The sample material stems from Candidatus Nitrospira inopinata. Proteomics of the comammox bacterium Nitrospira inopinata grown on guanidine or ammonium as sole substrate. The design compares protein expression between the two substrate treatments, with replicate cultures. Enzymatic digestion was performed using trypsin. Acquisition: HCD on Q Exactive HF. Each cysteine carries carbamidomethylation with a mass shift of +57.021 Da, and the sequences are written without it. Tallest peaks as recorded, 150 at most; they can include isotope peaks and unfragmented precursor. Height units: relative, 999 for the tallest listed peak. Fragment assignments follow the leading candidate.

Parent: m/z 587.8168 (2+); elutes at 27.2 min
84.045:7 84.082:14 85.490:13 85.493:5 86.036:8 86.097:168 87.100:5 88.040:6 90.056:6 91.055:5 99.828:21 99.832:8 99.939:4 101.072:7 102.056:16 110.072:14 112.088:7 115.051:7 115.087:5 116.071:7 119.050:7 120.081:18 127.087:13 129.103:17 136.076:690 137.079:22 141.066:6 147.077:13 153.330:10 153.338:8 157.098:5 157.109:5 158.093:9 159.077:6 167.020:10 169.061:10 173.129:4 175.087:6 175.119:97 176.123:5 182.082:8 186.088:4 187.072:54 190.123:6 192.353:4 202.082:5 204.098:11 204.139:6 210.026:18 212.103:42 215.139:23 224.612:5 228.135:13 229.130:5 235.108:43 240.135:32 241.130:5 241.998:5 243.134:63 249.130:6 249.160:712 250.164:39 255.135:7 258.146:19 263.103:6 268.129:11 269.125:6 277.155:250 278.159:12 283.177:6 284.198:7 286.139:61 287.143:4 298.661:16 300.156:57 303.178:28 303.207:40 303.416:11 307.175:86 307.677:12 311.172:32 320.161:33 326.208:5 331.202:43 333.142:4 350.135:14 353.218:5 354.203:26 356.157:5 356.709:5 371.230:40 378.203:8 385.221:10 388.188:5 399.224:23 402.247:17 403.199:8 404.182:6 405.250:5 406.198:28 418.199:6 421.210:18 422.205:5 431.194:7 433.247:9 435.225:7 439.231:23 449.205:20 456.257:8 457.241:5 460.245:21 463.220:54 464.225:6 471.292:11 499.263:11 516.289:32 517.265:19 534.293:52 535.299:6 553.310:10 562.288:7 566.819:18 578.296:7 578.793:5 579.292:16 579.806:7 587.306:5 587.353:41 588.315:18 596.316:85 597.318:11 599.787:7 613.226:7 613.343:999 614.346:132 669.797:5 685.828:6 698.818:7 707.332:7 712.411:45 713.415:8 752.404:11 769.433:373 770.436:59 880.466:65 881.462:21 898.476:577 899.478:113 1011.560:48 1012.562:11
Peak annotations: 613.34: y(5), 249.16: a(2), 136.08: immonium Y, 898.48: y(8), 769.43: y(7), 277.16: b(2), 86.10: immonium L/I, 614.35: y(5) isotope, 899.48: y(8) isotope, 175.12: y(1), 307.18: y(5)++, 596.32: y(5)-NH3, 880.47: y(8)-H2O, 243.13: int(LE), 286.14: int(EGV), 770.44: y(7) isotope, 300.16: int(LEG), 187.07: int(EG), 463.22: b(4), 534.29: a(5), 1011.56: y(9), 712.41: y(6), 212.10: int(PN), 250.16: a(2) isotope, 311.17: int(VPN), 516.29: y(4), 303.18: y(2), 406.20: b(3), 439.23: int(PNVQ), 399.22: int(LEGV), 215.14: int(LE-CO), 137.08: immonium Y isotope, 881.46: y(8)-H2O isotope, 129.10: int(GV-CO), 402.25: y(3), 102.06: immonium E, 298.66: y(5)-NH3++, 228.14: int(VQ), 278.16: b(2) isotope, 307.68: y(5)++ isotope, 1012.56: y(9) isotope, 752.40: y(7)-NH3, 499.26: y(4)-NH3, 597.32: y(5)-NH3 isotope, 268.13: int(EGV-H2O), 385.22: y(7)++, 169.06: int(EG-H2O), 158.09: y(1)-NH3, 378.20: a(3), 713.42: y(6) isotope, 112.09: immonium R-NH3, 435.23: a(4), 101.07: immonium Q, 562.29: b(5), 84.05: immonium E-H2O, 535.30: a(5) isotope, 159.08: int(EG-CO), 464.23: b(4) isotope, 157.10: int(GV), 176.12: y(1) isotope, 87.10: immonium L/I isotope, 157.11: y(1)-H2O, 388.19: b(3)-H2O, 356.71: y(6)++, 287.14: int(EGV) isotope
Top hit: YLEGVPNVQR (99%)
Formula: C52H83N15O16
Mass error: +4.1 ppm
Intensity explained: 85%
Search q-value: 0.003
Neutral mass: 1173.619 Da
Specificity: one end was not made by the enzyme
Stretches of unproven order: none